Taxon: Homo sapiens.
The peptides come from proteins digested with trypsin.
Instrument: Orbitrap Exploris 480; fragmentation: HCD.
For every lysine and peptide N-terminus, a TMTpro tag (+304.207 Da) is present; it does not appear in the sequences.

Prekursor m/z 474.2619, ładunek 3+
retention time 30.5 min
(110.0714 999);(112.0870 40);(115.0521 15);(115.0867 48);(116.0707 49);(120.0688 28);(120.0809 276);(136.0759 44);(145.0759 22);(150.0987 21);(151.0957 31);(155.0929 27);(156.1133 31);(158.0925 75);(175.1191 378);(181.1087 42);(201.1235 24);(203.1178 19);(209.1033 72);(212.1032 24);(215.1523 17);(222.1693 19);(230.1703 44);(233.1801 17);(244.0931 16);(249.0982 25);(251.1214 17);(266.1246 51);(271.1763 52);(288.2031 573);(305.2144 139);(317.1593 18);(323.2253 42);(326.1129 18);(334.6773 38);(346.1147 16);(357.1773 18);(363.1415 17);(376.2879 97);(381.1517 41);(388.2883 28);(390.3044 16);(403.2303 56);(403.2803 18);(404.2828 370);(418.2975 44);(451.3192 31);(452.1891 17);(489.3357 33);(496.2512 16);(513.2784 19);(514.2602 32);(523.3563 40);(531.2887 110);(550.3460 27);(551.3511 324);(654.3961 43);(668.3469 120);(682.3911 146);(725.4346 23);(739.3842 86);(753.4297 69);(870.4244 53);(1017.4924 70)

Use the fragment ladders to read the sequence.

The neutral mass of the precursor (m/z 474.2619, 3+) is 1419.764 Da.

y ladder, read from the C-terminal end, beginning with water plus a proton (19.018):
y1 175.1191: +156.1013 = R
y2 288.2031: +113.0840 = L/I
y3 403.2303: +115.0272 = D
y4 531.2887: +128.0584 = Q
y5 668.3469: +137.0582 = H
y6 739.3842: +71.0373 = A
y7 870.4244: +131.0402 = M
y8 1017.4924: +147.0680 = F
Beyond the last y ion, up to the whole peptide (MH+): 403.28 = V with the terminal +304.21

b series, N-terminal residue first, counted from a proton (1.007):
b1 404.2828: +403.2755 = V with the terminal +304.21
b2 551.3511: +147.0683 = F
b3 682.3911: +131.0400 = M
b4 753.4297: +71.0386 = A

The matched sequence, VFMAHQDLR, has a theoretical mass of 1419.762 Da. These steps cannot tell L from I.

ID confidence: 99%
Matched peaks:
immonium H	110.0714
immonium R-NH3	112.0870
immonium F	120.0809
y1-NH3	158.0925
y1	175.1191
internal AH-CO	181.1087
internal AH	209.1033
internal QD	244.0931
internal HQ	266.1246
y2-NH3	271.1763
y2	288.2031
cleaved tag	305.2144
y5(2+)	334.6773
internal QDL	357.1773
a1	376.2879
internal HQD	381.1517
y3	403.2303
b1	404.2828
internal AHQD	452.1891
y4-H2O	513.2784
y4-NH3	514.2602
a2	523.3563
y4	531.2887
b2	551.3511
a3	654.3961
y5	668.3469
b3	682.3911
a4	725.4346
y6	739.3842
b4	753.4297
y7	870.4244
y8	1017.4924